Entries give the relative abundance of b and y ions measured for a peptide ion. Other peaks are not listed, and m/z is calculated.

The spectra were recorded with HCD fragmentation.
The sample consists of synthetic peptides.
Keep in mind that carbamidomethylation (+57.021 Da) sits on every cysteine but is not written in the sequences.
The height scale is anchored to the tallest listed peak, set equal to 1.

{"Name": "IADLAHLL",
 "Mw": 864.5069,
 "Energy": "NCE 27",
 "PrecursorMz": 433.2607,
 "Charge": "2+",
 "mass": [132.102,185.128,245.186,300.155,311.171,367.713,382.245,453.282,566.366,621.336,681.393,734.420,752.430],
 "intensity": [0.086,0.453,0.039,0.130,0.026,0.026,0.209,0.143,0.149,0.340,0.915,0.056,1.000],
 "assignment": ["y1","b2","y2","b3","b6^2","b7^2","y3","y4","y5","b6","y6","b7","y7"]}

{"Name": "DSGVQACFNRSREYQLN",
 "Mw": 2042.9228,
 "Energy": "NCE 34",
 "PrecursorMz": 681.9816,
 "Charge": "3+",
 "mass": [133.061,203.066,246.145,260.088,359.156,374.203,533.275,537.267,558.252,590.297,663.831,743.846,754.339,779.365,835.871,843.394,892.928,899.900,909.442,921.439,956.442],
 "intensity": [0.532,0.230,0.152,0.251,0.117,0.012,0.014,0.031,0.016,0.035,0.054,0.155,0.037,0.499,0.306,1.000,0.117,0.171,0.033,0.367,0.052],
 "assignment": ["y1","b2","y2","b3","b4","y3","y8^2","y4","b6","y9^2","y10^2","y11^2","b13^2","y12^2","b14^2","y13^2","y14^2","b15^2","y7","y15^2","b16^2"]}

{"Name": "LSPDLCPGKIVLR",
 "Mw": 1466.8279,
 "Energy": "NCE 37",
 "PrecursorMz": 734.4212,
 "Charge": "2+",
 "mass": [175.119,201.123,288.203,298.176,343.240,387.271,391.766,413.203,471.781,500.355,526.287,528.323,585.837,628.450,634.363,677.879,685.472,782.525,942.555,1055.639,1170.666,1180.639,1267.719],
 "intensity": [0.104,0.062,0.025,0.030,0.007,0.039,0.057,0.039,0.071,0.053,0.012,0.032,0.034,0.025,0.116,0.049,0.078,1.000,0.341,0.154,0.108,0.007,0.104],
 "assignment": ["y1","b2","y2","b3","y6^2","y3","y7^2","b4","y8^2","y4","b5","y9^2","y10^2","y5","y11^2","y12^2","y6","y7","y8","y9","y10","b11","y11"]}